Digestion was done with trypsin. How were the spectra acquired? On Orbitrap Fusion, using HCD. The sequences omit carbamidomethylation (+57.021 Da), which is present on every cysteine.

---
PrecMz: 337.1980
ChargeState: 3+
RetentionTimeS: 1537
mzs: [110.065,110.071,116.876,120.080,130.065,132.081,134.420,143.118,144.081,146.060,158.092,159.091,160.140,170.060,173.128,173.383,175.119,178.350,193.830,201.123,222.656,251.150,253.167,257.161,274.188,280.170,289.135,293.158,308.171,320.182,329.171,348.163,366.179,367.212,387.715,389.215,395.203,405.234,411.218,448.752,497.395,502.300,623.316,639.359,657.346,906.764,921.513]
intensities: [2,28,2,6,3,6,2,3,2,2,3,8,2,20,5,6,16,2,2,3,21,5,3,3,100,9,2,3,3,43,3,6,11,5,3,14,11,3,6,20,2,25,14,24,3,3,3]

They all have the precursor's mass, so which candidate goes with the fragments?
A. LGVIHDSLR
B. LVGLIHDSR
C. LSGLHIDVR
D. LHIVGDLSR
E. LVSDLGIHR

C
Counting the matched b and y ions gives 2 for A, 2 for B, 9 for C, 3 for D and 2 for E.

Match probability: 99%
Assignments: 175.119: y1 +R; 274.188: y2 +V; 389.215: y3 +D; 502.300: y4 +I; 639.359: y5 +H; 320.182: y5^2; 405.234: y7^2 +GL; 448.752: y8^2 +S; 201.123: b2 +LS; 158.092: y1-17; 257.161: y2-17; 173.128: a2; 251.150: int. LH; 308.171: int. GLH; 366.179: int. HID; 395.203: int. SGLH; 110.071: Imm-H